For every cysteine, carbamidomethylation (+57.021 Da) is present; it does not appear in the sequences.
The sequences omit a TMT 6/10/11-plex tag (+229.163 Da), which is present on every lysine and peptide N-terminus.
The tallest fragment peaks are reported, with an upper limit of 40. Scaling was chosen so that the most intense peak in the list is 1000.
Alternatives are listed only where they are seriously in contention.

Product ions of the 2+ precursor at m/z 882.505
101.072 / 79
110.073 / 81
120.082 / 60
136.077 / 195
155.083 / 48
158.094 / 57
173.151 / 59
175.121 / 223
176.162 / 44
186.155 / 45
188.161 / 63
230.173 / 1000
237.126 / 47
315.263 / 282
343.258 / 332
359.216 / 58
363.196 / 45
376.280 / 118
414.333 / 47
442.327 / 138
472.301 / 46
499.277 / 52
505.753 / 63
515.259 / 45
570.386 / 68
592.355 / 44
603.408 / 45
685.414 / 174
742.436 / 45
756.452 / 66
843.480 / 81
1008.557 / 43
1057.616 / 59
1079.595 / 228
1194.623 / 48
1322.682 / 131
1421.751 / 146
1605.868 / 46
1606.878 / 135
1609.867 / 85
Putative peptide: IVQDASLTYQQLR, confident
PTMs: only the fixed ones
Calculated monoisotopic mass: 1762.9780 Da
Cleavages seen: 8 of 12
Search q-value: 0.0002
Source protein: Envoplakin (Evpl, Q9D952)
Location: 744-756
Precursor neutral mass: 1762.995 Da
Peaks accounted for:
101.072: immonium Q
136.077: immonium Y
158.094: y(1)-NH3
175.121: y(1)
230.173: intact tag
315.263: a(1)
343.258: b(1)
414.333: a(2)
442.327: b(2)
570.386: b(3)
685.414: b(4)
756.452: b(5)
843.480: b(6)
1008.557: y(8)
1057.616: b(8)
1079.595: y(9)
1194.623: y(10)
1322.682: y(11)
1421.751: y(12)

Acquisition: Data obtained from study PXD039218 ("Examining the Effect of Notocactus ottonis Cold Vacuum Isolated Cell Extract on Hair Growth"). Recorded for this sample: organism: Mus musculus; material: skin; treatment: vehicle (propylene glycol, ethanol, water); time: 1 week; fraction: 4. The digestion used trypsin. Which instrument and fragmentation? Q Exactive and HCD.